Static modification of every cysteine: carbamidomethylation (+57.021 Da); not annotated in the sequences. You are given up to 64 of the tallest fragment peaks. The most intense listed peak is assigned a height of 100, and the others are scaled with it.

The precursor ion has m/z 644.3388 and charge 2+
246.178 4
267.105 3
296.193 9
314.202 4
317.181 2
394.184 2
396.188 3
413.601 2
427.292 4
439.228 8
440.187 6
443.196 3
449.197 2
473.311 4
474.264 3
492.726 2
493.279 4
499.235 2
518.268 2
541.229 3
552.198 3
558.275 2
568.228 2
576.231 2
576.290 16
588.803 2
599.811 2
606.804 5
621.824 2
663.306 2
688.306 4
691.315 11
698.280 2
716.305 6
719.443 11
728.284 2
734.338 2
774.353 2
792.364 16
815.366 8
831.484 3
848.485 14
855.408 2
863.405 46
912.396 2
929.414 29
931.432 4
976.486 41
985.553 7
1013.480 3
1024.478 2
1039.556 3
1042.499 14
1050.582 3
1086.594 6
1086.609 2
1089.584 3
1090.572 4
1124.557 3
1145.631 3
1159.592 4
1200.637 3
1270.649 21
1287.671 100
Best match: SNTHEFVNLVK (near certain, 99%)
Formula: C57H90N16O18
Monoisotopic mass: 1286.6619 Da
Bond coverage: 9 of 10
Taxon: Homo sapiens
Residues whose order the peaks leave open: V10-K11
Interpreted peaks:
246.178 4 y2
267.105 3 n/a
296.193 9 n/a
314.202 4 n/a
317.181 2 n/a
394.184 2 n/a
396.188 3 n/a
413.601 2 n/a
427.292 4 n/a
439.228 8 n/a
440.187 6 b4
443.196 3 n/a
449.197 2 n/a
473.311 4 y4
474.264 3 n/a
492.726 2 n/a
493.279 4 y8²⁺
499.235 2 n/a
518.268 2 n/a
541.229 3 n/a
552.198 3 b5-NH3
558.275 2 n/a
568.228 2 n/a
576.231 2 n/a
576.290 16 n/a
588.803 2 n/a
599.811 2 n/a
606.804 5 n/a
621.824 2 n/a
663.306 2 n/a
688.306 4 a6
691.315 11 n/a
698.280 2 b6-H2O
716.305 6 b6
719.443 11 y6
728.284 2 n/a
734.338 2 n/a
774.353 2 n/a
792.364 16 n/a
815.366 8 b7
831.484 3 n/a
848.485 14 y7
855.408 2 n/a
863.405 46 n/a
912.396 2 b8-NH3
929.414 29 b8
931.432 4 n/a
976.486 41 n/a
985.553 7 y8
1013.480 3 n/a
1024.478 2 b9-H2O
1039.556 3 n/a
1042.499 14 b9
1050.582 3 n/a
1086.594 6 y9
1086.609 2 n/a
1089.584 3 n/a
1090.572 4 n/a
1124.557 3 b10-NH3
1145.631 3 n/a
1159.592 4 n/a
1200.637 3 y10
1270.649 21 n/a
1287.671 100 precursor

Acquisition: This one is from Homo sapiens. Enzymatic digestion was performed using trypsin. Instrument | timsTOF Pro. Multiply charged fragments may be listed at their singly charged m/z, since the data were charge-deconvoluted.